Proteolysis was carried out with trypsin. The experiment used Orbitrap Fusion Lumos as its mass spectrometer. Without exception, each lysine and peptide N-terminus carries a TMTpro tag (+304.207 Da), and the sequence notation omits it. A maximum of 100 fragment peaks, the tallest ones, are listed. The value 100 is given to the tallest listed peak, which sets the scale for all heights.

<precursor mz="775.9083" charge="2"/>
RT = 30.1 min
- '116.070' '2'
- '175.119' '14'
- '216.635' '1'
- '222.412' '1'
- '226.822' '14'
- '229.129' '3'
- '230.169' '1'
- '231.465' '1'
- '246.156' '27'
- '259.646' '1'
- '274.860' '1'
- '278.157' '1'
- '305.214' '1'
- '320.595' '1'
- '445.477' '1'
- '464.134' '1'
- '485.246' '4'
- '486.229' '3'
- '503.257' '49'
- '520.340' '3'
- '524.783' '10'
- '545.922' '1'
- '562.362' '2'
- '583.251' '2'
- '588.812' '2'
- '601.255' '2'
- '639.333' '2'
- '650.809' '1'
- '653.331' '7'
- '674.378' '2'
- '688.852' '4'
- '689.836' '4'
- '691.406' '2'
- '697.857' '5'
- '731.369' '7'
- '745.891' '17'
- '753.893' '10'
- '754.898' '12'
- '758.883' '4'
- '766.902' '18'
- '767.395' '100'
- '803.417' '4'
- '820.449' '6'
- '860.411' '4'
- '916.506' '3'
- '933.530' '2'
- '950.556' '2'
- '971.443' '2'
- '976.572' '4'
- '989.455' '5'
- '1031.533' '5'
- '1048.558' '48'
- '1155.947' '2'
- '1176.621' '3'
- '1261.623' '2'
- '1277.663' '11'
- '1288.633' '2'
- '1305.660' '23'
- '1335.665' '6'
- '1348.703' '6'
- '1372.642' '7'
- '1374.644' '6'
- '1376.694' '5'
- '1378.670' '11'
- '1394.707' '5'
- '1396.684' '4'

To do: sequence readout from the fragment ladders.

Precursor neutral mass is 1549.802 Da (m/z 775.9083, charge state 2+).

y ladder, starting at 19.018 for water plus a proton, read from the C-terminus:
y1 175.119: +156.101 = R
y2 246.156: +71.037 = A
y4 503.257: +257.101 = a gap consistent with A + W, or E + Q
y6 731.369: +228.112 = a gap consistent with D + L/I, or E + V, or M + P
y7 860.411: +129.042 = E
y8 989.455: +129.044 = E
What is left from the last y ion to MH+: 561.35 = a gap consistent with R + T, after taking off the terminal +304.21

b series read N-terminus first; origin at a proton (1.007):
b2 562.362: +561.355 = a gap consistent with R + T, after taking off the terminal +304.21
b3 691.406: +129.044 = E
b4 820.449: +129.043 = E
b5 933.530: +113.081 = L/I
b6 1048.558: +115.028 = D
b7 1176.621: +128.063 = Q
b8 1305.660: +129.039 = E
b9 1376.694: +71.034 = A
From: last b ion; to: whole peptide (MH+ - H2O); difference: 156.10 = R

What the steps support is {561.355}EELDQEAR; they leave the rest open. Mass does not tell L from I, so L stands for either.

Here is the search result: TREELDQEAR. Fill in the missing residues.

Gap 561.355 -> [TMTpro]-TR (561.356)
Peptide mass: 1549.802 Da (calculated).

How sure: 99%
Explained peaks:
mz,ion
175.119,y1
229.129,y2-NH3
246.156,y2
305.214,intact tag
485.246,y4-H2O
486.229,y4-NH3
503.257,y4
524.783,b6^2
562.362,b2
588.812,b7^2
601.255,y5-NH3
653.331,b8^2
674.378,b3-NH3
688.852,b9^2
691.406,b3
731.369,y6
766.902,parent-H2O^2
767.395,parent-NH3^2
803.417,b4-NH3
820.449,b4
860.411,y7
916.506,b5-NH3
933.530,b5
971.443,y8-H2O
989.455,y8
1031.533,b6-NH3
1048.558,b6
1176.621,b7
1277.663,a8
1288.633,b8-NH3
1305.660,b8
1348.703,a9
1376.694,b9